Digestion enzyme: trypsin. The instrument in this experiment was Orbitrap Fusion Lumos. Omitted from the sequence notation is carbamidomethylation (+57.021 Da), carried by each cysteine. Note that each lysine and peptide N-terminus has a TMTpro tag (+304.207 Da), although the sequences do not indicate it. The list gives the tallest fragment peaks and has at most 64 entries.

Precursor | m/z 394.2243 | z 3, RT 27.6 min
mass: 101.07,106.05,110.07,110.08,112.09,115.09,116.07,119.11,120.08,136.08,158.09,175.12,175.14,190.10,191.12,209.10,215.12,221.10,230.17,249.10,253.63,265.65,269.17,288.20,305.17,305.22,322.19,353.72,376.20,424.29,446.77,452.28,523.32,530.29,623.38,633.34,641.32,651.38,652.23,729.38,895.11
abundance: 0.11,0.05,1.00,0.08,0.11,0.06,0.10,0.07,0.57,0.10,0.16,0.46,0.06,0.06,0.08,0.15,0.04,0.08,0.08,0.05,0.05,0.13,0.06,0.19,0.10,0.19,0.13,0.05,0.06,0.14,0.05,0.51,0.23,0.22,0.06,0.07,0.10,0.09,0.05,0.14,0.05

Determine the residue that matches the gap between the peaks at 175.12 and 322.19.
Gap: 147.07 | Match: phenylalanine (F) | Residue mass: 147.07

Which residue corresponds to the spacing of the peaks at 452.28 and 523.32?
For a gap of 71.04, the match is alanine (A), with residue mass 71.04.

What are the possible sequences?
FAQHAFR
Match probability: 0.95

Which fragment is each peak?
101.07: immonium Q
110.07: immonium H
112.09: immonium R-NH3
120.08: immonium F
158.09: y(1)-NH3
175.12: y(1)
209.10: int(HA)
265.65: y(4)²⁺
305.17: y(2)-NH3
305.22: intact tag
322.19: y(2)
376.20: y(3)-NH3
424.29: a(1)
452.28: b(1)
523.32: b(2)
530.29: y(4)
623.38: a(3)
641.32: y(5)-NH3
651.38: b(3)
729.38: y(6)